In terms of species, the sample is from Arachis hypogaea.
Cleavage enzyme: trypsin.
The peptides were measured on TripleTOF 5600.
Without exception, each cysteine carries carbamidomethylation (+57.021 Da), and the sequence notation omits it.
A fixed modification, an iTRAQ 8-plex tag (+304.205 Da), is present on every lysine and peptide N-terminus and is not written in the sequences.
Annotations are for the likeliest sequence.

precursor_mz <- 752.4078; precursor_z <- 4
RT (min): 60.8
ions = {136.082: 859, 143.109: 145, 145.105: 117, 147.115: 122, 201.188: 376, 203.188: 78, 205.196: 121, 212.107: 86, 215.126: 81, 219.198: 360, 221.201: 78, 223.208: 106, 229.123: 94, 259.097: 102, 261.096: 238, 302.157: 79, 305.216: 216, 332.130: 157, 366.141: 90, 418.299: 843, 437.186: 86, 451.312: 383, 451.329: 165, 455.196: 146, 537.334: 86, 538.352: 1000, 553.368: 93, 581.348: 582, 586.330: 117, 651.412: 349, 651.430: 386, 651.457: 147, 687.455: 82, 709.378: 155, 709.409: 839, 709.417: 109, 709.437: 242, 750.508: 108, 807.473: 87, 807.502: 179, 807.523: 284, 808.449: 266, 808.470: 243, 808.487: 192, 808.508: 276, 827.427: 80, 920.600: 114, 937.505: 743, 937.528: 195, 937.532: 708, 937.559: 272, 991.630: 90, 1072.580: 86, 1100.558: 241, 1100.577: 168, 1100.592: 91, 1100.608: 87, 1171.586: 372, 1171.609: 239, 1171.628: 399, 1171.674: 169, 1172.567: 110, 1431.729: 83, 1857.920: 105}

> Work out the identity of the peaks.
451.31  y1
538.35  y2
651.43  y3
750.51  y4
807.52  y5
920.60  y6
991.63  y7
418.30  b1
709.42  b3
808.49  b4
937.53  b5
1100.59  b6
1171.63  b7
1431.73  b9
1857.92  b14
553.37  a2

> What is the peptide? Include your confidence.
  LYQVEYAMEAIGNAGTAIGVLSK (confidence 0.99)

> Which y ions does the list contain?
y1, y2, y3, y4, y5, y6 and y7.